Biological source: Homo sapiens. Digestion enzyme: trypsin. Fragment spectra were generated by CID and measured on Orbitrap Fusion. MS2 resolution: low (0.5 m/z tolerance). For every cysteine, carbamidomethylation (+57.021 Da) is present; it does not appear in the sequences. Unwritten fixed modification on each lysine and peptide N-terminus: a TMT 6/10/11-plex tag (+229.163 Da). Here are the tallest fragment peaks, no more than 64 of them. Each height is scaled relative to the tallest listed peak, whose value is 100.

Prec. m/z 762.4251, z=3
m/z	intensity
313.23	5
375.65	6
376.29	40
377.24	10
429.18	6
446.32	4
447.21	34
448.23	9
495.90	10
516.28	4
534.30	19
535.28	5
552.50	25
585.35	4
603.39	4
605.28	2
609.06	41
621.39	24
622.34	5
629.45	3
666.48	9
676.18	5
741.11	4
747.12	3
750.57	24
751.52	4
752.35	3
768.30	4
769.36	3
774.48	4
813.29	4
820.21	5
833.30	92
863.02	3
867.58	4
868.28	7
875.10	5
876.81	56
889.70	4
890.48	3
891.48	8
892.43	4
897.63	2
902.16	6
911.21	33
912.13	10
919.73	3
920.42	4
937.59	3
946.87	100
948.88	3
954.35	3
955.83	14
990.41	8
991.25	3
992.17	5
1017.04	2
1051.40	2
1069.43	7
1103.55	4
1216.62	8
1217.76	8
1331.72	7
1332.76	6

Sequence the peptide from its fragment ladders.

From precursor m/z 762.4251 and charge 3+, the neutral mass comes to 2284.253 Da.

Series: y; read from: C-terminus; start: water plus a proton (19.018):
y1 376.29: +357.27 = K(+229.16)
y2 447.21: +70.92 = A
y3 534.30: +87.09 = S
y4 621.39: +87.09 = S
y5 768.30: +146.91 = F
y6 954.35: +186.05 = W
y7 1069.43: +115.08 = D
Going from the last y ion to the whole peptide (MH+): 1215.83 = residues not identified by this step

Take a proton (1.007) as the start and read the b series from the N-terminus:
b? 629.45: +628.44 = residues not identified by this step
b? 891.48: +262.03 = a gap consistent with D + F, or D + M(+15.99), or M + M, or V + Y
b? 990.41: +98.93 = V
b? 1103.55: +113.14 = L/I
b? 1216.62: +113.07 = L/I
b? 1331.72: +115.10 = D

These singly charged ions give only part of the sequence: [628.44][262.03]VLLDWFSSAK. L is written for L/I.

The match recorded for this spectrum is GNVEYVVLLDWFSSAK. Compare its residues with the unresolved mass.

628.44: [TMT6plex]-GNVE, 628.338 by calculation
262.03: YV, 262.132 by calculation
Calculated mass 2284.251 Da; observed 2284.253 Da.

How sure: 0.99
Peaks accounted for:
mz,ion
946.87,b(15)-H2O++
833.30,b(12)++
876.81,b(13)++
609.06,b(9)++
376.29,y(1)+
447.21,y(2)+
911.21,b(14)-H2O++
552.50,b(8)++
621.39,y(4)+
750.57,b(11)-H2O++ or y(5)-H2O+
534.30,y(3)+
955.83,b(15)++
495.90,b(7)++
377.24,y(1)+ 13C
448.23,y(2)+ 13C
666.48,b(10)++
990.41,b(7)+
891.48,b(6)+
1216.62,b(9)+
1331.72,b(10)+
1069.43,y(7)+
1332.76,b(10)+ 13C
622.34,y(4)+ 13C
768.30,y(5)+
1103.55,b(8)+
892.43,b(6)+ 13C
516.28,y(3)-H2O+
603.39,y(4)-H2O+
954.35,y(6)+
991.25,b(7)+ 13C
629.45,b(4)+
1051.40,y(7)-H2O+